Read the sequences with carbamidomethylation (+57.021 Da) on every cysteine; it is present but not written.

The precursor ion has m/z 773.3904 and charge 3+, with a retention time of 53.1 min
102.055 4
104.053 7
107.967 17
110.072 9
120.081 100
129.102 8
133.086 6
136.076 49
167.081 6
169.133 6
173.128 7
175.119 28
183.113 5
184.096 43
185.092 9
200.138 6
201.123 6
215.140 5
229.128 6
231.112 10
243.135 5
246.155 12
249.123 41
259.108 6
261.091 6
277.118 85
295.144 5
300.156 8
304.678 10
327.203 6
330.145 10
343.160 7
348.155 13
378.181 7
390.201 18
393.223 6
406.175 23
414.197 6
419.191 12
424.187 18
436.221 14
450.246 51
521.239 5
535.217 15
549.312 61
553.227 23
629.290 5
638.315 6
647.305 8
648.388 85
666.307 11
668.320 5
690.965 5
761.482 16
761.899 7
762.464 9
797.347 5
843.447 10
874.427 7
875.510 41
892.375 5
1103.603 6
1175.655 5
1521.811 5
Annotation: a1+ (102.055) | immonium M (104.053) | immonium F (120.081) | immonium Y (136.076) | internal-PS-H2O (167.081) | y1+ (175.119) | internal-PS (185.092) | internal-EI-CO (215.140) | y2-NH3+ (229.128) | internal-EI (243.135) | y2+ (246.155) | a2+ (249.123) | b2-H2O+ (259.108) | b2+ (277.118) | internal-FF (295.144) | internal-AK[Succinyl] (300.156) | internal-NIV (327.203) | internal-PSY-H2O (330.145) | internal-K[Succinyl]N (343.160) | internal-PSY (348.155) | internal-FEI (390.201) | y3+ (393.223) | b3-H2O+ (406.175) | internal-AK[Succinyl]N (414.197) | internal-PSYA (419.191) | b3+ (424.187) | y4+ (450.246) | internal-FEIM (521.239) | b4-H2O+ (535.217) | y5+ (549.312) | b4+ (553.227) | a5+ (638.315) | internal-PSYAK[Succinyl] (647.305) | y6+ (648.388) | b5+ (666.307) | b6+ (797.347) | y8+ (875.510) | y9+ (1103.603) | y13+ (1521.811)
Plausible peptides:
- EFFEIMPSYAK[Succinyl]NIVVGFAR (prob. 0.99)
Elemental formula: C109H160N24O30S
Theoretical neutral mass: 2317.1453 Da
Precursor mass error: +1.8 ppm
Share of listed intensity explained: 78%
Bond coverage: 13 of 18
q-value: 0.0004
Protein: Propionyl-CoA carboxylase beta chain, mitochondrial (Pccb, Q99MN9)
Taxon: Mus musculus
Precursor neutral mass: 2317.149 Da
Order taken from the database: E1-F2, P7-A10, N12-I13

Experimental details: organism=Mus musculus. Digest: trypsin. Measured on Q Exactive HF (HCD).